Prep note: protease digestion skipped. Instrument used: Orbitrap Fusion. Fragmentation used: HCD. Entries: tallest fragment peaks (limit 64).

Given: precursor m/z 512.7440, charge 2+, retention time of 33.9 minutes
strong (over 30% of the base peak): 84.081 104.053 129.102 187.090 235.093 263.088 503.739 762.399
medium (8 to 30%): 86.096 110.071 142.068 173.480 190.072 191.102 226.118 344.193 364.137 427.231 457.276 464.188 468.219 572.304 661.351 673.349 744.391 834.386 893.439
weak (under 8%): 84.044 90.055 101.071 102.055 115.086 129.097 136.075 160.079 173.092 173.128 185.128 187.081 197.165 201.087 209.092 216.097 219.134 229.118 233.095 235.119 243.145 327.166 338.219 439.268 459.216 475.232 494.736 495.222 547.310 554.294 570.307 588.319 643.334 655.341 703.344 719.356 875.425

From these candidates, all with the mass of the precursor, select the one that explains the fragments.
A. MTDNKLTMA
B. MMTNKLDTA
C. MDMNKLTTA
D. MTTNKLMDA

B, i.e. MMTNKLDTA.

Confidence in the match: 99%
Annotated peaks: 90.055: y1, 191.102: y2, 547.310: y5, 661.351: y6, 762.399: y7, 893.439: y8, 263.088: b2, 364.137: b3, 719.356: b6, 834.386: b7, 468.219: b8++, 173.092: y2-H2O, 643.334: y6-H2O, 744.391: y7-H2O, 875.425: y8-H2O, 459.216: b8-H2O++, 235.093: a2, 503.739: prec-H2O++, 216.097: TN internal, 229.118: LD internal, 233.095: MT internal, 243.145: NK internal, 344.193: TNK internal, 457.276: TNKL internal, 475.232: MTNK internal, 84.081: K-NH3 immonium, 86.096: L/I immonium, 104.053: M immonium